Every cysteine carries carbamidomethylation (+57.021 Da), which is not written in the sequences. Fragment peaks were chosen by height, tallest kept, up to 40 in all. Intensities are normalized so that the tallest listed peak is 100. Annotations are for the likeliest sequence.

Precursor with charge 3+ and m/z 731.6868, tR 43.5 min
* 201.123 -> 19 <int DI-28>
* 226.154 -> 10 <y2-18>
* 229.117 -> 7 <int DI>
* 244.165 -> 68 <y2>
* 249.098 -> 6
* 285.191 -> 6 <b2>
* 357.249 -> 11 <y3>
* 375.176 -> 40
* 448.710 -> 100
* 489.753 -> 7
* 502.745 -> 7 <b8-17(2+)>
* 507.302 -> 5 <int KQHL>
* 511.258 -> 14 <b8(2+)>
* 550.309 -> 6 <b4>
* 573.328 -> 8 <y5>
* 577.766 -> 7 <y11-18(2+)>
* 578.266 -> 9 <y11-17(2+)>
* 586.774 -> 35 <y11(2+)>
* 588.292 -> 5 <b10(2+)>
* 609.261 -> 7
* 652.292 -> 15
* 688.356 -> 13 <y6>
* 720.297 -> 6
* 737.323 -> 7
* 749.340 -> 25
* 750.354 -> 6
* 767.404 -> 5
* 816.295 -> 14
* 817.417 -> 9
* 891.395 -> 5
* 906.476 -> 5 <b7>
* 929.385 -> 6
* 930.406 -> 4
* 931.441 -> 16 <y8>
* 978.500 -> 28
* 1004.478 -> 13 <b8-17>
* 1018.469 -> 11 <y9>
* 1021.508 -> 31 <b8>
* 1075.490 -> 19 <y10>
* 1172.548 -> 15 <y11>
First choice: (carb)-IKQHLENDPGSNEDTDIPK (confidence 0.99)
Calculated monoisotopic mass: 2192.0346 Da
Explained intensity: 54%
Backbone bonds with an ion: 11 of 18
Protein: Thioredoxin-like protein 1 (TXNL1, O43396)
Location: 103-121
Species: Homo sapiens
Precursor neutral mass: 2192.039 Da

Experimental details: The sample material stems from Homo sapiens. The sample: strain: LoVo. Digestion was done with trypsin. Peptide fragmentation: HCD.